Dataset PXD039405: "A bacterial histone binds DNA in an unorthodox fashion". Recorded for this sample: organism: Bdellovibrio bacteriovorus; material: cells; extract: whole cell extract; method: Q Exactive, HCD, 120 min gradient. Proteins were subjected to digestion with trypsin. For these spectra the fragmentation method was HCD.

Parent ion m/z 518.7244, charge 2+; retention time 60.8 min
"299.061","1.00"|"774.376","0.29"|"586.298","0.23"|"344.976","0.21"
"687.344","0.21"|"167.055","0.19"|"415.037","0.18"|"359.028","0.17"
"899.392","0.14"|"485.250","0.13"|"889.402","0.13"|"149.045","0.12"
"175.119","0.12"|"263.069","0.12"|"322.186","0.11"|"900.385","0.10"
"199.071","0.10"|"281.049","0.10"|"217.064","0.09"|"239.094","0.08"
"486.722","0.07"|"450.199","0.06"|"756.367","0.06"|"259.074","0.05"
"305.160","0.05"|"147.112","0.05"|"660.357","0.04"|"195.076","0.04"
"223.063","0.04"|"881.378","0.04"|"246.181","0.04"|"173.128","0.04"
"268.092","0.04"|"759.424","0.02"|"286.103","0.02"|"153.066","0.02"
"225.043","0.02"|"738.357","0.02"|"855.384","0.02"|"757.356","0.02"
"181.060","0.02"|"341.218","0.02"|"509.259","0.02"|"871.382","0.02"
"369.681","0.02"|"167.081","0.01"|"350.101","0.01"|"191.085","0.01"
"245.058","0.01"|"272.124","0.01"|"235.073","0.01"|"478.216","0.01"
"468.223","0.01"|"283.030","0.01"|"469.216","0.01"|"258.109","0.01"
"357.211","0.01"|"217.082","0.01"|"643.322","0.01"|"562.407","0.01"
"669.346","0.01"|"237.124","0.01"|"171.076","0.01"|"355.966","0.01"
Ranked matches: {"M[Oxidation]DSTTYFR": "99%"}
Calculated monoisotopic mass: 1035.4331 Da
Error: +1.1 ppm
Bonds covered: 7 of 7
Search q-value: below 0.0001
Precursor neutral mass: 1035.434 Da
Order not shown by the fragments: none
Peak identities:
175.12 → y1
322.19 → y2
485.25 → y3
586.30 → y4
687.34 → y5
774.38 → y6
889.40 → y7
263.07 → b2
350.10 → b3
305.16 → y2-NH3
468.22 → y3-NH3
756.37 → y6-H2O
757.36 → y6-NH3
199.07 → b2-CH4SO
245.06 → b2-H2O
286.10 → b3-CH4SO
235.07 → a2
486.72 → precursor-CH4SO(2+)